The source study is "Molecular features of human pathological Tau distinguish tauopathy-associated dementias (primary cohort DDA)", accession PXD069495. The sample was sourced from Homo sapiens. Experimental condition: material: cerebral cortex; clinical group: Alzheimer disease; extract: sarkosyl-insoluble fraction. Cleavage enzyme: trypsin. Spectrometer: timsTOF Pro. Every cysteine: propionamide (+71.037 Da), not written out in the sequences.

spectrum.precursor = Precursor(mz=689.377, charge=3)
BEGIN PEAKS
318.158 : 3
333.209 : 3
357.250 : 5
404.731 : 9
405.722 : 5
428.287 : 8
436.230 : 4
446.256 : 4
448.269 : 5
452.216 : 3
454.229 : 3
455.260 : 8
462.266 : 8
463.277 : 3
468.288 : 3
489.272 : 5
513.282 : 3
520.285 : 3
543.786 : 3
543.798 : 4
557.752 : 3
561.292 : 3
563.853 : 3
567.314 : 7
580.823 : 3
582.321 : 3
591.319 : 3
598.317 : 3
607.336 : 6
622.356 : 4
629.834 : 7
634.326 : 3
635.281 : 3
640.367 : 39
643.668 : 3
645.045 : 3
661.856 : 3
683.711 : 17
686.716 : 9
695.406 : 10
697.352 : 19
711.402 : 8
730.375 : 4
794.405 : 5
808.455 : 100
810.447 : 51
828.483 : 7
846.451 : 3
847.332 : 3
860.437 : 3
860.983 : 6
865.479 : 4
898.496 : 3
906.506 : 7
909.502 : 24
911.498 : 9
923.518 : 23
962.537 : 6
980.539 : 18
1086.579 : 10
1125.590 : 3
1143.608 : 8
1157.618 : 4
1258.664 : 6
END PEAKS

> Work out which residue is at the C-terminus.
It is lysine (K).

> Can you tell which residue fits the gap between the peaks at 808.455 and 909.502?
With a residue mass of 101.048, threonine (T) matches the gap of 101.047.

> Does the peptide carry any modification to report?
No, there is none to report.

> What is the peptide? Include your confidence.
  DLKPENLLYATPAPDAPLK: secure

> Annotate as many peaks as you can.
357.250 y3; 428.287 y4; 640.367 y6; 711.402 y7; 808.455 y8; 404.731 y8++; 909.502 y9; 455.260 y9++; 980.539 y10; 1143.608 y11; 697.352 b6; 810.447 b7; 405.722 b7++; 923.518 b8; 462.266 b8++; 1086.579 b9; 543.798 b9++; 1157.618 b10; 1258.664 b11; 629.834 b11++; 622.356 y6-H2O; 446.256 y9-H2O++; 962.537 y10-H2O; 1125.590 y11-H2O; 683.711 precursor-NH3+++; 452.216 int(PAPDA); 454.229 int(PENL); 567.314 int(PENLL); 730.375 int(PENLLY)

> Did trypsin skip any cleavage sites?
No missed cleavages.